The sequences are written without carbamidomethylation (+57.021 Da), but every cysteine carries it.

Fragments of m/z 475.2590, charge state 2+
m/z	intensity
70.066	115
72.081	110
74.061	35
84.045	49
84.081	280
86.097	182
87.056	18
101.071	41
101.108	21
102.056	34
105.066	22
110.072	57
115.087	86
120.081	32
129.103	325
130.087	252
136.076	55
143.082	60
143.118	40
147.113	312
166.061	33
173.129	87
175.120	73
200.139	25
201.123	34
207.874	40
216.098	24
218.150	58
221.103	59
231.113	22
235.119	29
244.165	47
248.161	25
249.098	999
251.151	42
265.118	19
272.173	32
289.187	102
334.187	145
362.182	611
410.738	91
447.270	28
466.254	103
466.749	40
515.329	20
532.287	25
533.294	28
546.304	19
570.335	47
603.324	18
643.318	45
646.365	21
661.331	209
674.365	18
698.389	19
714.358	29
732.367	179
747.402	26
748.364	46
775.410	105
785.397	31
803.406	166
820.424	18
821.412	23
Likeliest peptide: EFRIDAAK (prob. 99%)
Mods: none
Formula: C42H68N12O13
Calculated mass: 948.5029 Da
Share of listed intensity explained: 46%
Cleavages seen: 5 of 7
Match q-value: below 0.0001
Neutral mass: 948.503 Da
Order not shown by the fragments: F2-I4
Peak assignments:
immonium E-H2O 84.05
immonium K-NH3 84.08
immonium L/I 86.10
immonium K 101.11
a1 102.06
immonium F 120.08
y1-H2O 129.10
y1-NH3 130.09
y1 147.11
y2-H2O 200.14
y2-NH3 201.12
y2 218.15
y3 289.19
y7(2+) 410.74
prec-H2O(2+) 466.25
prec-NH3(2+) 466.75
internal-FRID 532.29
b4 546.30
b5-H2O 643.32
b5 661.33
b6-H2O 714.36
b6 732.37
a7 775.41
b7-H2O 785.40
b7 803.41

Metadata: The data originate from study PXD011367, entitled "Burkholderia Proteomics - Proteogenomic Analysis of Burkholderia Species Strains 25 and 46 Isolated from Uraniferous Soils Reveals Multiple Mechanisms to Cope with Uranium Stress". The sample originates from Burkholderia sp. H5.7(2011). The sample: strain: SRS-46; genome: SAMN08567954; material: cells; treatment: uranyl nitrate; dose: 1000 µM uranium; time: 1 day; medium: 4 M medium with 0.04% yeast extract. Peptides were produced with trypsin as the protease. Spectra were acquired on Q Exactive.